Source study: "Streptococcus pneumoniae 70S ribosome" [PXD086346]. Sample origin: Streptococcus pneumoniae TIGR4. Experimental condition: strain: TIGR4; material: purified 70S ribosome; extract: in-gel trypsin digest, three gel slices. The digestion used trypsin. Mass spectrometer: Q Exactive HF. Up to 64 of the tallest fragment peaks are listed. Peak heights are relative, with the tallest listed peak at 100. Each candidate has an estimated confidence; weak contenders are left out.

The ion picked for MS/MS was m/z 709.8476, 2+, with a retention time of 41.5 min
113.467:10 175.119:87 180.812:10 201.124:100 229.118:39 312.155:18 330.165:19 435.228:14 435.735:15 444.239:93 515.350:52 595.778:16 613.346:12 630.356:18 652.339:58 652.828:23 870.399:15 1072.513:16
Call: DLTSDQEDAIRR
Match confidence: 99%
PTMs: none
Theoretical neutral mass: 1417.6797 Da
Precursor mass error: +0.6 ppm
Intensity explained: 86%
Cleavages seen: 7 of 11
Protein's organism: Streptococcus pneumoniae
Observed mass: 1417.681 Da
Residues the ladder does not order: S4-D5, Q6-E7, A9-R11
Peak identities:
- 175.119: y1
- 201.124: a2
- 229.118: b2
- 312.155: b3-H2O
- 330.165: b3
- 435.228: y7-H2O 2+
- 444.239: y7 2+
- 515.350: y4
- 613.346: y5-NH3
- 630.356: y5
- 652.339: y11 2+
- 1072.513: y9-NH3